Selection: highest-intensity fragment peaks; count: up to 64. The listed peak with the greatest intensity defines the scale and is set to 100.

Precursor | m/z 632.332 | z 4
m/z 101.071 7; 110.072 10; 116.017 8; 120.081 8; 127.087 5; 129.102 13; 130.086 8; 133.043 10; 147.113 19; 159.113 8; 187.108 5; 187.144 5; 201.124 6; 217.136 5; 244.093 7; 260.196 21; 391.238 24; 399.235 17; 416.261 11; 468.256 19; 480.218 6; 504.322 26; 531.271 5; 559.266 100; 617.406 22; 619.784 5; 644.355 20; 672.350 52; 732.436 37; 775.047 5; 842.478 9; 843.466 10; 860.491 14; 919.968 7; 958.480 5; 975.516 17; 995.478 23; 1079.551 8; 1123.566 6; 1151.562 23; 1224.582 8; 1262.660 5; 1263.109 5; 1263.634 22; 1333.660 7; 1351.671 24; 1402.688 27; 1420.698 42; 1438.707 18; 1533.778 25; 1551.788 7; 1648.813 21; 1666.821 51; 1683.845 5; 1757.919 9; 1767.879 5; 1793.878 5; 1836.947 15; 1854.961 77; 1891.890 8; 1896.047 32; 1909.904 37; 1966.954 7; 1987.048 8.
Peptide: RIEC[Carbamidomethyl]LPTSGHLSSLDQDLLMLK [almost certain]
Theoretical neutral mass: 2525.2982 Da
Bonds covered: 16 of 21
Taxon: Homo sapiens
Residues whose order the peaks leave open: R1-E3, T7-H10
Ions assigned:
101.071 → Q immonium
110.072 → H immonium
127.087 → b2-17(2+)
129.102 → y1-18
130.086 → y1-17
133.043 → C(cam) immonium
147.113 → y1
201.124 → int(LS)
244.093 → int(DQ)
260.196 → y2
391.238 → y3
399.235 → b3
480.218 → int(PTSGH)
504.322 → y4
531.271 → a4
559.266 → b4
617.406 → y5
644.355 → a5
672.350 → b5
732.436 → y6
842.478 → y7-18
843.466 → y7-17
860.491 → y7
975.516 → y8
1123.566 → a10
1151.562 → b10
1262.660 → y11
1333.660 → b12-18
1351.671 → b12
1420.698 → b13-18
1438.707 → b13
1533.778 → b14-18
1551.788 → b14
1648.813 → b15-18
1666.821 → b15
1757.919 → y16
1836.947 → y17-18
1854.961 → y17
1891.890 → b17-18
1909.904 → b17

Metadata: The sample material stems from Homo sapiens. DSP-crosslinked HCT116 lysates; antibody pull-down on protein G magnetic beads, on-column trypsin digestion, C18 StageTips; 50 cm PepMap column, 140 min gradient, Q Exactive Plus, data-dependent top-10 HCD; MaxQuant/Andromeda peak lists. Sample conditions: strain: HCT116; material: cells; treatment: DSP crosslinking; extract: immunoprecipitation, on-bead tryptic digest. Enzyme used for proteolysis: trypsin. Instrument of acquisition: Q Exactive Plus. These are deconvoluted peaks, so an ion of higher charge, the precursor included, can appear at its 1+ m/z.